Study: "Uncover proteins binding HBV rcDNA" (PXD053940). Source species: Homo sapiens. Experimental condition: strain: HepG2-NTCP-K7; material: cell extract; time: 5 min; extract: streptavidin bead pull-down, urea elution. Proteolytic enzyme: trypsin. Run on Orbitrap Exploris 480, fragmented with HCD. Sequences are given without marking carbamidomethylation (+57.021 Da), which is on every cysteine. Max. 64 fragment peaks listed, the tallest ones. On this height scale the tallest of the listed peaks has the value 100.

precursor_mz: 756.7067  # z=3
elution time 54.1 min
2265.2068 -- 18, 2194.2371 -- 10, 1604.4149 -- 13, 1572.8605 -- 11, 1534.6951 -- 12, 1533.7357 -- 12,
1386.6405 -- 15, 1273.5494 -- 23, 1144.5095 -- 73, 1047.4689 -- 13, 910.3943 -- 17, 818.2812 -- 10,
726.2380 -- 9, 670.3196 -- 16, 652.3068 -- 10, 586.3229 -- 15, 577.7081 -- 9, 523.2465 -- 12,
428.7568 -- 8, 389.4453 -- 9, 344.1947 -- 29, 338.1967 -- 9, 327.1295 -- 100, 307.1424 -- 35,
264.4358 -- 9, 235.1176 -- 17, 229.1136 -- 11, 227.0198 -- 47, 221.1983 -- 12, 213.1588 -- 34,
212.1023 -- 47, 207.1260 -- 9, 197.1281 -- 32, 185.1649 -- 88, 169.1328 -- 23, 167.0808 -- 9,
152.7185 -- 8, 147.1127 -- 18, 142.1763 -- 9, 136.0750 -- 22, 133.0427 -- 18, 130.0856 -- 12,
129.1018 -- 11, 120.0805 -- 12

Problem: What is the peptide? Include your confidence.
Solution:
* VLPNDPVFLEPHEEMTLCK [near certain]

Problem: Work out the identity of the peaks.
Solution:
y1 147.1127
y2 307.1424
y5 652.3068
y7 910.3943
y8 1047.4689
y9 1144.5095
y10 1273.5494
y11 1386.6405
b2 213.1588
y1-H2O 129.1018
y1-NH3 130.0856
a2 185.1649
int. PND 327.1295
int. PVF 344.1947
int. PNDPV 523.2465
int. PVFLE 586.3229
int. PNDPVF 670.3196
immonium F 120.0805
immonium C(cam) 133.0427

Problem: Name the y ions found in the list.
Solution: y1, y2, y5, y7, y8, y9, y10 and y11.

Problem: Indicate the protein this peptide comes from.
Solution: Cyclin-H (CCNH, P51946), residues 40 to 58.

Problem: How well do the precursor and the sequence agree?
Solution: The calculated m/z is 756.7062, so the error is +0.7 ppm.